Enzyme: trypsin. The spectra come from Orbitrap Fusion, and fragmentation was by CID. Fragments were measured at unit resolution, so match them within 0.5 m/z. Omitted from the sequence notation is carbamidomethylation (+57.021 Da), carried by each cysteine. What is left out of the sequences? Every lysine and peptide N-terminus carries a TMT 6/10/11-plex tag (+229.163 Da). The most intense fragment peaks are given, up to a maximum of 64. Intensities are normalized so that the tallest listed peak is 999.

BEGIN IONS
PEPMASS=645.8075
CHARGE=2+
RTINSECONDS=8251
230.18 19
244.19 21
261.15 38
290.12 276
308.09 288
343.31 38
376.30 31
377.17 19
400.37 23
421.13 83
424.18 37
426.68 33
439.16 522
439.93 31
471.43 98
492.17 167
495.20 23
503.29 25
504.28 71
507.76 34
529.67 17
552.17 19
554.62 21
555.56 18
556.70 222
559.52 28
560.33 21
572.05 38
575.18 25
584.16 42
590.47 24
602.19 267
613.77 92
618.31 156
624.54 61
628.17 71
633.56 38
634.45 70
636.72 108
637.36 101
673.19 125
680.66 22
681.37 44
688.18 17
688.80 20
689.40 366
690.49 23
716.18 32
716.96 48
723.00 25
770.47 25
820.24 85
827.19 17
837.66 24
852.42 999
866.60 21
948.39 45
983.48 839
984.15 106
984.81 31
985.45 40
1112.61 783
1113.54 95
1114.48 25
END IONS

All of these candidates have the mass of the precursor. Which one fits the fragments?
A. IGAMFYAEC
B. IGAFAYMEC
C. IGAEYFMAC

It's B: IGAFAYMEC.

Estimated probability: 0.99
Assigned peaks: 290.12 -> y2-H2O, 308.09 -> y2, 343.31 -> b1, 400.37 -> b2, 421.13 -> y3-H2O, 439.16 -> y3, 471.43 -> b3, 584.16 -> y4-H2O, 602.19 -> y4, 618.31 -> b4, 636.72 -> prec-H2O²⁺, 673.19 -> y5, 689.40 -> b5, 690.49 -> b5 iso1, 820.24 -> y6, 852.42 -> b6, 948.39 -> y8, 983.48 -> b7, 1112.61 -> b8, 1113.54 -> b8 iso1